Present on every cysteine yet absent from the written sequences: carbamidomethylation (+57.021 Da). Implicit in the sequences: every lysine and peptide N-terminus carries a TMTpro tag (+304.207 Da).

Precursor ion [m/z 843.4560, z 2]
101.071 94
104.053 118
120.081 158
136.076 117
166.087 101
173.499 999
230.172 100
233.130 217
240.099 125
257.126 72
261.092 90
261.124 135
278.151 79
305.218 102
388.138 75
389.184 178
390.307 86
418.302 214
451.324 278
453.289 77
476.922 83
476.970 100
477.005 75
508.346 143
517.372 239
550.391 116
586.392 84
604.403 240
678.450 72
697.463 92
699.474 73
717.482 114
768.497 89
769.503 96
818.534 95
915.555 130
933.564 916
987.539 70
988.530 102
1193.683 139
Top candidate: LVSITDPYQQAF (prob. 0.99)
Mass error: -1.3 ppm
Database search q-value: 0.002
Protein's organism: Mus musculus
Residues the ladder does not order: P7-Y8, Q9-A11
Peak annotations:
166.087 → y(1)+
418.302 → b(1)+
517.372 → b(2)+
604.403 → b(3)+
717.482 → b(4)+
818.534 → b(5)+
933.564 → b(6)+
1193.683 → b(8)+
586.392 → b(3)-H2O+
699.474 → b(4)-H2O+
915.555 → b(6)-H2O+
390.307 → a(1)+
233.130 → int. PY-CO
257.126 → int. QQ
261.124 → int. PY
389.184 → int. PYQ
101.071 → immonium Q
120.081 → immonium F
136.076 → immonium Y
305.218 → whole tag

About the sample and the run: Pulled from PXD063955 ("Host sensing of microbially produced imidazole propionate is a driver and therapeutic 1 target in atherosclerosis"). The analysed material came from Mus musculus. The digest was prepared with trypsin. Fragment spectra were generated by HCD and measured on Orbitrap Fusion.